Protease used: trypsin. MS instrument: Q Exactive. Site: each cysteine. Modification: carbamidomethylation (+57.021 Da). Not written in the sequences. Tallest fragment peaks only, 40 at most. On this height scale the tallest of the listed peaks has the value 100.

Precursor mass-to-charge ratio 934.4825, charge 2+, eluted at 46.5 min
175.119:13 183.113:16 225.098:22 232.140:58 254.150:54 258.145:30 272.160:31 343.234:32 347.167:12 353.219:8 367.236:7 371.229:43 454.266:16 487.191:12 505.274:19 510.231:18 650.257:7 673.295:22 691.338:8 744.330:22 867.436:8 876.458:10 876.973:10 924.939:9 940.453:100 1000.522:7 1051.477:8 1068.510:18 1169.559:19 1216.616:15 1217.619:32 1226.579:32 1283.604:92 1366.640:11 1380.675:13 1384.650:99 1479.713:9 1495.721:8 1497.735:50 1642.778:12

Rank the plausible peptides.
ISAVLTGGTQPVAYYDGR (prob. 99%)

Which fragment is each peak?
175.119: y1, 232.140: y2, 347.167: y3, 510.231: y4, 673.295: y5, 744.330: y6, 940.453: y8, 1068.510: y9, 1169.559: y10, 1226.579: y11, 1283.604: y12, 1384.650: y13, 1497.735: y14, 272.160: b3, 371.229: b4, 1051.477: y9-NH3, 1366.640: y13-H2O, 1479.713: y14-H2O, 183.113: b2-H2O, 254.150: b3-H2O, 353.219: b4-H2O, 343.234: a4, 258.145: int(SAV)

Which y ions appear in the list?
y1, y2, y3, y4, y5, y6, y8, y9, y10, y11, y12, y13 and y14.

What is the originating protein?
Uncharacterized protein (FRAAL3801, Q0RJ68), residues 174 to 191.

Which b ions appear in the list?
b3 and b4.

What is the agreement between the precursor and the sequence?
The computed m/z is 934.4811; the error is therefore +1.5 ppm.